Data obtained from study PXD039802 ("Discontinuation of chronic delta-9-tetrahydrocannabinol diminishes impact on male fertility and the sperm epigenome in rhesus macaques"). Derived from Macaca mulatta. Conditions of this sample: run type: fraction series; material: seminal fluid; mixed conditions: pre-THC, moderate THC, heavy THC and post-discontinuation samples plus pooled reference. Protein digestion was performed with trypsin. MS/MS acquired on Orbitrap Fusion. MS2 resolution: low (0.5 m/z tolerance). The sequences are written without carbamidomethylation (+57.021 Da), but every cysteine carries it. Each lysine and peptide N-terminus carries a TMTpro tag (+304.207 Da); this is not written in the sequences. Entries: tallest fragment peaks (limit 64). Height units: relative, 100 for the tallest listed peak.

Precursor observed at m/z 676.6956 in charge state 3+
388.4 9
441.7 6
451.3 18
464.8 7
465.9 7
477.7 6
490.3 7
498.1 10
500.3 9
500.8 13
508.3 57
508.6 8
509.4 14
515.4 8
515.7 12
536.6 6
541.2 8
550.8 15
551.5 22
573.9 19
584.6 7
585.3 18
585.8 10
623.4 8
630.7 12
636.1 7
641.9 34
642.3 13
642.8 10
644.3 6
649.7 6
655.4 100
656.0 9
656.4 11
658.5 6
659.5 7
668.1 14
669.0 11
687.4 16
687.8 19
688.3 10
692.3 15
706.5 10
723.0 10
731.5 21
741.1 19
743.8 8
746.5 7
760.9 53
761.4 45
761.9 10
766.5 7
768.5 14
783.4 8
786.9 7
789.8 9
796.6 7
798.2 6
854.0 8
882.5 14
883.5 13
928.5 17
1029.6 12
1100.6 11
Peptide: M(ox)VMTVFACLM(ox)GK
How sure: moderate
Competing matches: MVM(ox)TVFACLM(ox)GK (very low)
Observed mass: 2027.065 Da
Peak assignments (best match): 451.3 y(1), 508.3 y(2), 655.4 y(3), 768.5 y(4), 928.5 y(5), 464.8 y(5)²⁺, 500.3 y(6)²⁺, 573.9 y(7)²⁺, 623.4 y(8)²⁺, 783.4 b(4), 882.5 b(5), 1029.6 b(6), 515.4 b(6)²⁺, 1100.6 b(7), 550.8 b(7)²⁺, 687.4 b(9)²⁺, 760.9 b(10)²⁺, 789.8 b(11)²⁺, 490.3 y(2)-H2O